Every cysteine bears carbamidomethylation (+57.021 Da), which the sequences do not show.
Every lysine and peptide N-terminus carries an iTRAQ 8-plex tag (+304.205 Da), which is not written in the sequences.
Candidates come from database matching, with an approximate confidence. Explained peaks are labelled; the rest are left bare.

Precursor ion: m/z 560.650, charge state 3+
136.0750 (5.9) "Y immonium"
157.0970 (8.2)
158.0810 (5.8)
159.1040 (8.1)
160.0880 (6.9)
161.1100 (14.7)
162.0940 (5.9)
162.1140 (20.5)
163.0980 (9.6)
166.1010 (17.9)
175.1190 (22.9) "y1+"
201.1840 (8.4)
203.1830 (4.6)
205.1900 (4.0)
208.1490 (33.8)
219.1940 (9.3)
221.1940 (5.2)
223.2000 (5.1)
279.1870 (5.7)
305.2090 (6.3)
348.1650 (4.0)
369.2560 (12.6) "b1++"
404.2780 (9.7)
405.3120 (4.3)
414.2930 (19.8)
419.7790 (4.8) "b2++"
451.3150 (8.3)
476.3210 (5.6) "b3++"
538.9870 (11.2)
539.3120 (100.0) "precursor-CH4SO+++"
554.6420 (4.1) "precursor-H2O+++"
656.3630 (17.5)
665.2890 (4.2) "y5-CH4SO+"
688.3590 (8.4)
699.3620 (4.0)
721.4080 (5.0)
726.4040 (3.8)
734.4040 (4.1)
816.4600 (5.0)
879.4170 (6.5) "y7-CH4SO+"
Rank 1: KTLM[Oxidation]EYDR
Conf.: probable
PTMs: oxidation on M4 | Chemical formula: C59[13C]14H122N18[15N]2O22S | Matched intensity: 37% | Cleavages seen: 4 of 7 | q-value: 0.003 | Protein's organism: Phaeodactylum tricornutum

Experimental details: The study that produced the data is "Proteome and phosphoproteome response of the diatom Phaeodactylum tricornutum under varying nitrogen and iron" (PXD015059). In terms of species, the sample is from Phaeodactylum tricornutum. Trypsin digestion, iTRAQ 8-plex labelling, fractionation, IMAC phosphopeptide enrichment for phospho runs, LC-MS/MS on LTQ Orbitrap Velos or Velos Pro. Conditions of this sample: material: cells. Enzyme: trypsin. MS instrument: LTQ Orbitrap Velos.